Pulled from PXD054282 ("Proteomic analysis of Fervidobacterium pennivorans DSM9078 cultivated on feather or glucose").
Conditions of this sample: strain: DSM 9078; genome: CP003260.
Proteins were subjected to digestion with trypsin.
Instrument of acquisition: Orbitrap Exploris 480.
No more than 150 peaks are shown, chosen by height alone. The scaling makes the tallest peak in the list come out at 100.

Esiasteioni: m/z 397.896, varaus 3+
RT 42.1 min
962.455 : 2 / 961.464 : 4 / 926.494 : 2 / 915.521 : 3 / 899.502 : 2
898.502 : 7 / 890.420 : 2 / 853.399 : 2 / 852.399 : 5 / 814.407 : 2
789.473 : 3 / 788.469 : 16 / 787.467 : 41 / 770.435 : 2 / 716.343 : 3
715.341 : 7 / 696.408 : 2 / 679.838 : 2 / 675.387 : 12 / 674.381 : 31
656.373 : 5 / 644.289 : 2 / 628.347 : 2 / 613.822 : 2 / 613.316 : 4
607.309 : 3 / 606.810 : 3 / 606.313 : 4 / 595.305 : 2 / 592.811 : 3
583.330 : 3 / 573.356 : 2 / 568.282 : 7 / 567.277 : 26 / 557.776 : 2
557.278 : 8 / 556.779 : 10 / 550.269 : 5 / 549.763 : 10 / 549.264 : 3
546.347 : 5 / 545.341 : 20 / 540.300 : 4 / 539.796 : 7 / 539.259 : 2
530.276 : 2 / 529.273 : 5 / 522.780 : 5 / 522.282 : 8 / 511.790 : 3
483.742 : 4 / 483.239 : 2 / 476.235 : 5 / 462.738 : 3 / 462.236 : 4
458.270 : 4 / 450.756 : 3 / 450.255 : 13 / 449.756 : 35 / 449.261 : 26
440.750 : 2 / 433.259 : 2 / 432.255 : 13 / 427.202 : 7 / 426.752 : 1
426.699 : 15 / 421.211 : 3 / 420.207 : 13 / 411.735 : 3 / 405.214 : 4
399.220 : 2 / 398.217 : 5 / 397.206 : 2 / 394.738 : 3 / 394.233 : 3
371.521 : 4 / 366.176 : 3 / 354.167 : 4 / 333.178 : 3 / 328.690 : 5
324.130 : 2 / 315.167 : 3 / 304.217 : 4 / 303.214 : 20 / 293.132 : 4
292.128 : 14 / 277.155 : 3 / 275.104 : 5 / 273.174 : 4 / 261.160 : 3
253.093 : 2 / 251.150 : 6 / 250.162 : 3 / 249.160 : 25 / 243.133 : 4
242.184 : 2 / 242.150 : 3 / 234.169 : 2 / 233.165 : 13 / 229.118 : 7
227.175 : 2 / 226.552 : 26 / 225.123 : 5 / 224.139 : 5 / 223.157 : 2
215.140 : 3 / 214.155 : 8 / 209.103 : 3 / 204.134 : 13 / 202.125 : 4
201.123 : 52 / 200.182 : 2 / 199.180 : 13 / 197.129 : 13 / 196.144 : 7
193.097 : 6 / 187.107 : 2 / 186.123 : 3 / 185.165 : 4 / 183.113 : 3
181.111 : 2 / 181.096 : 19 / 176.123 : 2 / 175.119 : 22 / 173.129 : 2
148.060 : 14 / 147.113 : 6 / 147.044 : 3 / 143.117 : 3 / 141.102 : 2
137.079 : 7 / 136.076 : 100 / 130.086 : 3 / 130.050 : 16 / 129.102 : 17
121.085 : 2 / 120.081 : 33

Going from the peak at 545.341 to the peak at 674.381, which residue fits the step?
With a residue mass of 129.043, glutamate (E) matches the gap of 129.040.

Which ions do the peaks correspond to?
- 136.076: imm Y
- 137.079: imm Y M+1
- 175.119: y1
- 176.123: y1 M+1
- 214.155: int QL-CO
- 215.140: int LE-CO
- 225.123: int LE-H2O
- 242.150: int QL
- 243.133: int LE
- 249.160: a2
- 250.162: a2 M+1
- 273.174: y4 2+
- 277.155: b2
- 292.128: int YQ
- 293.132: int YQ M+1
- 303.214: y2
- 304.217: y2 M+1
- 328.690: y5-H2O 2+
- 394.233: y6 2+
- 394.738: y6 2+ M+1
- 405.214: b3
- 432.255: y3
- 433.259: y3 M+1
- 449.261: y7-H2O 2+
- 449.756: y7-NH3 2+
- 450.255: y7-NH3 2+ M+1
- 450.756: y7-NH3 2+ M+2
- 458.270: y7 2+
- 539.796: y8 2+
- 540.300: y8 2+ M+1
- 545.341: y4
- 546.347: y4 M+1
- 656.373: y5-H2O
- 674.381: y5
- 675.387: y5 M+1
- 770.435: y6-NH3
- 787.467: y6
- 788.469: y6 M+1
- 789.473: y6 M+2
- 898.502: y7-NH3
- 899.502: y7-NH3 M+1
- 915.521: y7

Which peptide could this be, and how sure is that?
{"LYQLELEKR": "99%"}

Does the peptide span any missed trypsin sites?
1 altogether: after K8.

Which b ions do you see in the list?
b2 and b3.

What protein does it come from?
Peptide chain release factor 2 (prfB, H9UEY9), residues 292 to 300.